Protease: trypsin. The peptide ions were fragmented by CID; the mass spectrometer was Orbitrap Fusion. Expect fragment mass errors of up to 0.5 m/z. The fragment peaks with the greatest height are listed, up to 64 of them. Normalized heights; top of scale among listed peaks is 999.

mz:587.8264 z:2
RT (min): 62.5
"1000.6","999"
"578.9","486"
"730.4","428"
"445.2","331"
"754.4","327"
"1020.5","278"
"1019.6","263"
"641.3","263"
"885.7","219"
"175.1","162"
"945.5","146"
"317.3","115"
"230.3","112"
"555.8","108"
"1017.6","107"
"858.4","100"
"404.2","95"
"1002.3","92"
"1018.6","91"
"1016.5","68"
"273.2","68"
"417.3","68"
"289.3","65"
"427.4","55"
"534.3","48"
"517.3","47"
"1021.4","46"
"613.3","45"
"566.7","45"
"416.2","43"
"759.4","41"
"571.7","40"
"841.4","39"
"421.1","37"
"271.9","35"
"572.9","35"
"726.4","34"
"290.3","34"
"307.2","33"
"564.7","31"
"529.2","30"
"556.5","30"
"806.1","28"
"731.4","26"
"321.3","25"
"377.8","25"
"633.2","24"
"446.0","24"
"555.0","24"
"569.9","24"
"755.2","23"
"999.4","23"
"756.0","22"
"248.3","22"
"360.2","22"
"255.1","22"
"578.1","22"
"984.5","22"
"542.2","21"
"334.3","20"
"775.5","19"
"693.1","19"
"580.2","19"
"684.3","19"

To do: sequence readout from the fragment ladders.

The precursor ion (m/z 587.8264, charge 2+) has a neutral mass of 1173.638 Da.

y series | from C-terminus | start H2O + H+ (19.018):
y1 175.1: +156.1 = R
y3 421.1: +246.0 = possibly D + M, or F + V, or M(+15.99) + V
y4 534.3: +113.2 = L/I
y6 730.4: +196.1 = possibly P + V
y7 858.4: +128.0 = Q
Interval from the last y ion to the full peptide (MH+): 316.2 = S with the terminal +229.16

b ions: N-terminus first, starting mass one proton (1.007):
b2 445.2: +444.2 = possibly N + T, or Q + S, after taking off the terminal +229.16
b3 542.2: +97.0 = P
b4 641.3: +99.1 = V
b5 754.4: +113.1 = L/I
b7 1000.6: +246.2 = possibly D + M, or F + V, or M(+15.99) + V
Taking water and the last b ion from MH+ leaves 156.0 = R

Partial sequence: [TMT6plex]-SQPVL<gap 246.2>R. L stands for leucine or isoleucine, which have the same mass.

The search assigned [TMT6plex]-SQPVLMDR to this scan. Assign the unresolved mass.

The gap of 246.2 is MD, calculated 246.067.
Its calculated mass is 1173.638 Da, and the precursor gives 1173.638.

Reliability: confident
Fragment matches: y1 at 175.1, y2-NH3 at 273.2, a1 at 289.3, b1 or y5^2 at 317.3, y3-NH3 at 404.2, a2 at 417.3, y3 at 421.1, b2-H2O at 427.4, b2 at 445.2, y4-NH3 at 517.3, y4 at 534.3, b3 at 542.2, p-H2O^2 at 578.9, b4 at 641.3, y6 at 730.4, y6+i at 731.4, b5 at 754.4, b5+i at 755.2, y7-NH3 at 841.4, y7 at 858.4, b7 at 1000.6